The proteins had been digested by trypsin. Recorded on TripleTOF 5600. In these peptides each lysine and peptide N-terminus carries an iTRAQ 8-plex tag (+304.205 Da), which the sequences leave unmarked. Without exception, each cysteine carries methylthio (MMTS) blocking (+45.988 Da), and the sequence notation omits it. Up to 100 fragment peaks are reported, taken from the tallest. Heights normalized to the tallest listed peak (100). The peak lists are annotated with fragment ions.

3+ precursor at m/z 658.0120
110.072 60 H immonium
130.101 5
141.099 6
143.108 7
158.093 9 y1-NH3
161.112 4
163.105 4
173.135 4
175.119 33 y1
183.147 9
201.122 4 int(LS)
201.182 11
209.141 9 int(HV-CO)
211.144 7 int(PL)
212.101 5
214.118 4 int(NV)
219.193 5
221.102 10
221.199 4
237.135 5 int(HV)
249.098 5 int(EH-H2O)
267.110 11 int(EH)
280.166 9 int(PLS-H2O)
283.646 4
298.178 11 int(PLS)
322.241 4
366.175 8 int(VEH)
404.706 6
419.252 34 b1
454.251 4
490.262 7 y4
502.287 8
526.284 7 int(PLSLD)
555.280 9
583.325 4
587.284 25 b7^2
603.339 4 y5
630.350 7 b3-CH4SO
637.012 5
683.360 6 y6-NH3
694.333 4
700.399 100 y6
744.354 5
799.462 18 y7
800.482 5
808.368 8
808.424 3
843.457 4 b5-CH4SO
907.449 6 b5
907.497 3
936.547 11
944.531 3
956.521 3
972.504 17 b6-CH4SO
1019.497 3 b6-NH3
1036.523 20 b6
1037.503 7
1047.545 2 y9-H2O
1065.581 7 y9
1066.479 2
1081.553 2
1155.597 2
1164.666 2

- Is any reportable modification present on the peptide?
  Yes; oxidation on M2.

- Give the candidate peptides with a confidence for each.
  1. NM[Oxidation]QNVEHVPLSLDR (almost certain, 99%)

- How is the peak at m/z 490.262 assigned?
  m/z 490.262 corresponds to y4, i.e. the last 4 residues (SLDR), charge 1+.

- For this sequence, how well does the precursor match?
  The mass error is -0.5 ppm, as the calculated m/z is 658.0123.

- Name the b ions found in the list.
  b1, b5, b6 and b7.